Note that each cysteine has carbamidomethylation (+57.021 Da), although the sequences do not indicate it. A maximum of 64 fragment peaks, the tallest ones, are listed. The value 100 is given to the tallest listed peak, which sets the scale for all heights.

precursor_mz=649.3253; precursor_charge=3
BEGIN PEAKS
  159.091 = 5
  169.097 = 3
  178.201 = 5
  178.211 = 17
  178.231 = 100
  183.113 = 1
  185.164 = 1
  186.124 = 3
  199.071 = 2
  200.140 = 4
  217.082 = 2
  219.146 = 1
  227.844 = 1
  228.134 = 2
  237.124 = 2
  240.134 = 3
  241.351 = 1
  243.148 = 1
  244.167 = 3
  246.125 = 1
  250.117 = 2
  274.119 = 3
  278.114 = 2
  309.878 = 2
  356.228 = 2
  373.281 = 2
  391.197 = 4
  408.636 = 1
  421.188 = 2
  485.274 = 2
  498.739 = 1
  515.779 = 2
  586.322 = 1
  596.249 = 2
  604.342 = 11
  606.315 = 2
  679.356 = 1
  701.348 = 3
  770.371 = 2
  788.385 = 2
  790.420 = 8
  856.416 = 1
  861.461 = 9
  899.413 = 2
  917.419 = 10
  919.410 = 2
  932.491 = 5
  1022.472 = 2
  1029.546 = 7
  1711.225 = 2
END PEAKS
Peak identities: {"immonium W": 159.091, "int(PAA)": 240.134, "b2": 243.148, "b3": 356.228, "b4": 485.274, "b9-H2O^2+": 498.739, "b5": 586.322, "y6": 604.342, "b6": 701.348, "b7-H2O": 770.371, "b7": 788.385, "y7": 790.420, "y8": 861.461, "b8-H2O": 899.413, "b8": 917.419, "y9": 932.491, "y10": 1029.546}
Top hit: KNIETDSEPAAWGSQGKK (99%)
Calculated mass: 1944.9541 Da; Share of listed intensity explained: 29%; Backbone bonds with an ion: 11 of 17; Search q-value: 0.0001; Residues whose order the peaks leave open: K1-N2, G13-K18

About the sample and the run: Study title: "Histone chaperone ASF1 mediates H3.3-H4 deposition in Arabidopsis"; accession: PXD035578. The sample is from Arabidopsis thaliana. Recorded for this sample: strain: Col-0; method: IP-MS, 140 min gradient, Orbitrap. Digestion of the proteins employed trypsin. The fragmentation method was HCD.